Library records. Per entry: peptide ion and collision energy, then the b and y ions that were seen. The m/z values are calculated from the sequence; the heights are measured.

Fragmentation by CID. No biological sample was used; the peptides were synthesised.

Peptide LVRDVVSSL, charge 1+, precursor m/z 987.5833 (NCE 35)
306.1660; 1 <y3>
369.2609; 7 <b3>
484.2878; 17 <b4>
583.3562; 7 <b5>
619.3297; 1 <y6>
682.4246; 7 <b6>
769.4567; 9 <b7>
775.4308; 6 <y7>
856.4887; 23 <b8>
874.4993; 100 <y8>

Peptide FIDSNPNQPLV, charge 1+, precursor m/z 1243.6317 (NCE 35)
376.1867; 1 <b3>
456.2816; 3 <y4>
463.2187; 1 <b4>
570.3246; 2 <y5>
577.2617; 5 <b5>
667.3774; 59 <y6>
674.3144; 2 <b6>
781.4203; 10 <y7>
788.3574; 7 <b7>
868.4523; 3 <y8>
916.4159; 100 <b8>
983.4792; 8 <y9>
1013.4687; 5 <b9>
1096.5634; 1 <y10>
1126.5527; 30 <b10>

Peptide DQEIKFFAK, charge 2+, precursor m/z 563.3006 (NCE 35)
218.1499; 17 <y2>
244.0928; 67 <b2>
256.6470; 2 <y4 2+>
365.2183; 24 <y3>
373.1354; 65 <b3>
377.2365; 5 <y6 2+>
381.1951; 4 <b6 2+>
441.7578; 11 <y7 2+>
486.2195; 34 <b4>
490.2478; 15 <b8 2+>
505.7871; 100 <y8 2+>
512.2867; 60 <y4>
614.3144; 6 <b5>
640.3817; 65 <y5>
753.4658; 60 <y6>
761.3828; 15 <b6>
882.5084; 89 <y7>
908.4512; 20 <b7>
979.4883; 83 <b8>
1010.5670; 1 <y8>

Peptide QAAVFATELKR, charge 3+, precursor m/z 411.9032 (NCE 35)
152.1106; 1 <y2 2+>
175.1190; 3 <y1>
200.1030; 1 <b2>
208.6526; 4 <y3 2+>
271.1401; 1 <b3>
273.1739; 1 <y4 2+>
303.2139; 3 <y2>
323.6978; 13 <y5 2+>
359.2163; 23 <y6 2+>
370.2085; 1 <b4>
416.2980; 7 <y3>
432.7505; 100 <y7 2+>
482.2847; 9 <y8 2+>
517.2769; 1 <b5>
517.8033; 27 <y9 2+>
530.2953; 1 <b10 2+>
545.3406; 6 <y4>
553.3218; 3 <y10 2+>
588.3140; 1 <b6>
646.3882; 5 <y5>
689.3617; 1 <b7>
717.4254; 1 <y6>
818.4043; 1 <b8>
864.4938; 1 <y7>
931.4883; 1 <b9>

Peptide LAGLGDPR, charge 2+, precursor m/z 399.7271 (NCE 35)
175.1190; 1 <y1>
185.1284; 16 <b2>
222.6137; 1 <y4 2+>
242.1499; 5 <b3>
272.1717; 100 <y2>
307.6665; 2 <y6 2+>
343.1850; 4 <y7 2+>
355.2340; 19 <b4>
387.1987; 2 <y3>
412.2554; 1 <b5>
444.2201; 29 <y4>
527.2824; 68 <b6>
557.3042; 3 <y5>
614.3256; 46 <y6>
624.3351; 1 <b7>
685.3628; 4 <y7>

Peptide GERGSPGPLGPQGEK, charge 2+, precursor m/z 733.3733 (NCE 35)
276.1554; 6 <y2>
321.1537; 1 <b7 2+>
333.1768; 13 <y3>
343.1725; 14 <b3>
364.7005; 2 <y7 2+>
400.1939; 7 <b4>
413.2269; 5 <y8 2+>
426.2221; 5 <b9 2+>
454.7329; 4 <b10 2+>
461.2354; 6 <y4>
487.2259; 62 <b5>
490.2640; 5 <y10 2+>
503.2592; 8 <b11 2+>
558.2882; 46 <y5>
562.2908; 2 <y12 2+>
567.2885; 7 <b12 2+>
584.2787; 9 <b6>
595.7993; 10 <b13 2+>
615.3097; 74 <y6>
640.3413; 53 <y13 2+>
641.3002; 39 <b7>
660.3206; 22 <b14 2+>
728.3937; 1 <y7>
738.3529; 1 <b8>
825.4465; 33 <y8>
851.4370; 100 <b9>
882.4680; 13 <y9>
908.4584; 72 <b10>
979.5208; 87 <y10>
1005.5112; 7 <b11>
1066.5527; 6 <y11>
1123.5742; 22 <y12>
1133.5698; 35 <b12>
1190.5913; 15 <b13>
1279.6753; 1 <y13>
1319.6339; 26 <b14>

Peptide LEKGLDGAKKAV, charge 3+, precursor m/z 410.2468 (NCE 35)
118.0863; 1 <y1>
159.1128; 1 <y3 2+>
186.1181; 1 <b3 2+>
189.1234; 3 <y2>
214.6288; 1 <b4 2+>
223.1603; 1 <y4 2+>
243.1339; 17 <b2>
258.6788; 3 <y5 2+>
271.1708; 1 <b5 2+>
287.1896; 85 <y6 2+>
317.2183; 5 <y3>
328.6843; 4 <b6 2+>
344.7030; 6 <y7 2+>
357.1951; 2 <b7 2+>
371.2289; 10 <b3>
392.7136; 6 <b8 2+>
401.2451; 39 <y8 2+>
428.2504; 2 <b4>
429.7558; 30 <y9 2+>
445.3133; 5 <y4>
493.8033; 100 <y10 2+>
516.3504; 2 <y5>
520.8086; 5 <b10 2+>
541.3344; 3 <b5>
556.3271; 11 <b11 2+>
558.3246; 27 <y11 2+>
573.3719; 5 <y6>
656.3614; 24 <b6>
688.3988; 2 <y7>
713.3828; 1 <b7>
784.4199; 1 <b8>
801.4828; 1 <y8>
858.5043; 3 <y9>
912.5149; 1 <b9>

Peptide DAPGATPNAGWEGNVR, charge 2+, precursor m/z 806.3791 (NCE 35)
274.1874; 1 <y2>
284.1241; 1 <b3>
341.1456; 1 <b4>
388.2303; 1 <y3>
412.1827; 2 <b5>
445.2518; 2 <y4>
501.7412; 1 <y9 2+>
513.2303; 5 <b6>
550.2676; 1 <y10 2+>
574.2944; 3 <y5>
600.7914; 2 <y11 2+>
610.2831; 1 <b7>
636.3100; 1 <y12 2+>
713.3471; 100 <y14 2+>
724.3260; 1 <b8>
748.8657; 2 <y15 2+>
760.3737; 1 <y6>
795.3632; 1 <b9>
817.3951; 3 <y7>
852.3846; 1 <b10>
888.4323; 1 <y8>
1002.4752; 1 <y9>
1038.4640; 2 <b11>
1099.5280; 27 <y10>
1167.5065; 1 <b12>
1200.5756; 10 <y11>
1224.5280; 1 <b13>
1271.6127; 1 <y12>
1328.6342; 1 <y13>
1338.5709; 1 <b14>
1425.6870; 1 <y14>
1437.6393; 1 <b15>

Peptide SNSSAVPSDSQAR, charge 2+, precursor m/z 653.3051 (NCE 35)
202.0822; 1 <b2>
246.1561; 1 <y2>
289.1143; 1 <b3>
332.1565; 1 <y6 2+>
374.2146; 1 <y3>
376.1463; 1 <b4>
380.6828; 1 <y7 2+>
430.2170; 3 <y8 2+>
447.1834; 3 <b5>
461.2467; 1 <y4>
546.2518; 24 <b6>
552.7676; 2 <y11 2+>
576.2736; 1 <y5>
609.7891; 1 <y12 2+>
643.3046; 1 <b7>
663.3057; 1 <y6>
730.3366; 1 <b8>
760.3584; 100 <y7>
845.3635; 1 <b9>
859.4268; 13 <y8>
930.4639; 3 <y9>
932.3956; 1 <b10>
1017.4960; 2 <y10>
1060.4541; 1 <b11>
1104.5280; 1 <y11>
1131.4912; 1 <b12>

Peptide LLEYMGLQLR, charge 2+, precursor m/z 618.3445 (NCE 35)
175.1190; 1 <y1>
227.1754; 24 <b2>
288.2030; 17 <y2>
356.2180; 18 <b3>
359.2074; 3 <y6 2+>
416.2616; 39 <y3>
440.7391; 1 <y7 2+>
505.2604; 13 <y8 2+>
519.2813; 21 <b4>
529.3456; 15 <y4>
561.8024; 7 <y9 2+>
586.3671; 100 <y5>
650.3218; 33 <b5>
707.3433; 9 <b6>
717.4076; 49 <y6>
820.4274; 22 <b7>
880.4709; 61 <y7>
948.4859; 18 <b8>
1009.5135; 84 <y8>
1061.5699; 14 <b9>
1122.5975; 2 <y9>

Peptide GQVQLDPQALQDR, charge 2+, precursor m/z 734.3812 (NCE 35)
285.1557; 7 <b3>
290.1459; 4 <y2>
413.2143; 6 <b4>
414.2221; 2 <y7 2+>
418.2045; 16 <y3>
471.7356; 1 <y8 2+>
526.2984; 25 <b5>
528.2776; 1 <y9 2+>
531.2885; 15 <y4>
592.3069; 13 <y10 2+>
602.3256; 11 <y5>
641.3253; 71 <b6>
641.8411; 71 <y11 2+>
730.3842; 1 <y6>
827.4370; 100 <y7>
866.4366; 7 <b8>
937.4738; 13 <b9>
942.4639; 70 <y8>
1050.5579; 18 <b10>
1055.5480; 38 <y9>
1178.6165; 7 <b11>
1183.6066; 21 <y10>
1282.6750; 5 <y11>
1293.6433; 4 <b12>

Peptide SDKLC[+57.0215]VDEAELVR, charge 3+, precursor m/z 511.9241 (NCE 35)
166.0842; 1 <b3 2+>
175.1190; 28 <y1>
194.1394; 1 <y3 2+>
203.0663; 9 <b2>
222.6263; 1 <b4 2+>
258.6606; 6 <y4 2+>
274.1874; 57 <y2>
294.1792; 13 <y5 2+>
302.6416; 7 <b5 2+>
331.1612; 10 <b3>
352.1758; 19 <b6 2+>
358.7005; 8 <y6 2+>
387.2714; 100 <y3>
409.6893; 73 <b7 2+>
416.2140; 33 <y7 2+>
444.2453; 13 <b4>
465.7482; 27 <y8 2+>
474.2106; 65 <b8 2+>
516.3140; 66 <y4>
545.7635; 12 <y9 2+>
574.2504; 59 <b10 2+>
587.3511; 92 <y5>
602.3055; 10 <y10 2+>
604.2759; 35 <b5>
630.7925; 46 <b11 2+>
666.3530; 44 <y11 2+>
680.3267; 20 <b12 2+>
703.3444; 37 <b6>
716.3937; 40 <y6>
723.8665; 4 <y12 2+>
818.3713; 20 <b7>
831.4207; 33 <y7>
930.4891; 4 <y8>
947.4139; 15 <b8>
1018.4510; 6 <b9>
1090.5198; 1 <y9>
1147.4935; 4 <b10>
1203.6038; 1 <y10>
1260.5776; 1 <b11>

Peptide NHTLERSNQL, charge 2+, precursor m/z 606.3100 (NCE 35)
252.1091; 63 <b2>
260.1605; 3 <y2>
298.1454; 1 <b5 2+>
309.1719; 1 <y5 2+>
353.1568; 12 <b3>
374.2034; 2 <y3>
376.1959; 1 <b6 2+>
430.2352; 1 <y7 2+>
461.2354; 2 <y4>
466.2408; 5 <b4>
476.7334; 8 <b8 2+>
480.7591; 1 <y8 2+>
540.7627; 100 <b9 2+>
549.2885; 22 <y9 2+>
595.2834; 5 <b5>
617.3365; 17 <y5>
746.3792; 31 <y6>
751.3846; 8 <b6>
838.4166; 5 <b7>
859.4632; 60 <y7>
952.4595; 10 <b8>
960.5109; 96 <y8>
1080.5181; 1 <b9>
1097.5698; 1 <y9>